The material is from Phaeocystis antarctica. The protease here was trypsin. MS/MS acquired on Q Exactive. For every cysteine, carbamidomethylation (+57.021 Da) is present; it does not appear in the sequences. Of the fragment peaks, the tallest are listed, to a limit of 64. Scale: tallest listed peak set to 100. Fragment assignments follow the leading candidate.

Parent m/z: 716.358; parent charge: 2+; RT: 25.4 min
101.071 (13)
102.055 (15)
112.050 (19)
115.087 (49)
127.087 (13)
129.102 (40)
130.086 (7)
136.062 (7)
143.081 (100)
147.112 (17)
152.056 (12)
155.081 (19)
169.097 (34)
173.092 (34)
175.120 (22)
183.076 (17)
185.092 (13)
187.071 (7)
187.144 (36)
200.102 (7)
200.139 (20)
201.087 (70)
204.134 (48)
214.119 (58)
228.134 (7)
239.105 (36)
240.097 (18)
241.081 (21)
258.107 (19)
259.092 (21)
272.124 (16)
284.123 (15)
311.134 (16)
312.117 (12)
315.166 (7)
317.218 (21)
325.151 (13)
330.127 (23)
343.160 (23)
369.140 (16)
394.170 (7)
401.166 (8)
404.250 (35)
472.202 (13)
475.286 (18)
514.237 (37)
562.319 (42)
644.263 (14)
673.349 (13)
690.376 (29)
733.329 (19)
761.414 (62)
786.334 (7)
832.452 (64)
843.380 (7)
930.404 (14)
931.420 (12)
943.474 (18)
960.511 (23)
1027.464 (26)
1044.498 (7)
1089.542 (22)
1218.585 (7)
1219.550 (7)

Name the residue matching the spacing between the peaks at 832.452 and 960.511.
Peak-to-peak difference 128.059; matches glutamine (Q), residue mass 128.059.

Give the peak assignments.
* 101.071 = immonium Q
* 102.055 = immonium E
* 115.087 = a2
* 129.102 = y1-H2O
* 130.086 = y1-NH3
* 143.081 = b2
* 147.112 = y1
* 173.092 = internal AE-CO
* 183.076 = internal AE-H2O
* 200.102 = internal QA
* 201.087 = internal AE
* 204.134 = y2
* 214.119 = b3
* 240.097 = internal EQ-H2O
* 241.081 = internal EE-H2O
* 258.107 = internal EQ
* 259.092 = internal EE
* 272.124 = internal AAE
* 312.117 = internal AEE-H2O
* 315.166 = a4
* 317.218 = y3
* 325.151 = b4-H2O
* 330.127 = internal AEE
* 343.160 = b4
* 401.166 = internal AAEE
* 404.250 = y4
* 472.202 = b5
* 475.286 = y5
* 562.319 = y6
* 673.349 = y7-NH3
* 690.376 = y7
* 761.414 = y8
* 832.452 = y9
* 943.474 = y10-NH3
* 960.511 = y10
* 1089.542 = y11
* 1218.585 = y12

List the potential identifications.
AAAEEQAAQSASLGK (high)

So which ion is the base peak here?
Identity of m/z 143.081: b2 - the first 2 residues (AA), charge 1+.

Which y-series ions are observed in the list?
y1, y2, y3, y4, y5, y6, y7, y8, y9, y10, y11 and y12.

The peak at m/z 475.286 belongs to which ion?
m/z 475.286 is labelled y5, which refers to the last 5 residues (ASLGK), charge 1+.

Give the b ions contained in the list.
b2, b3, b4 and b5.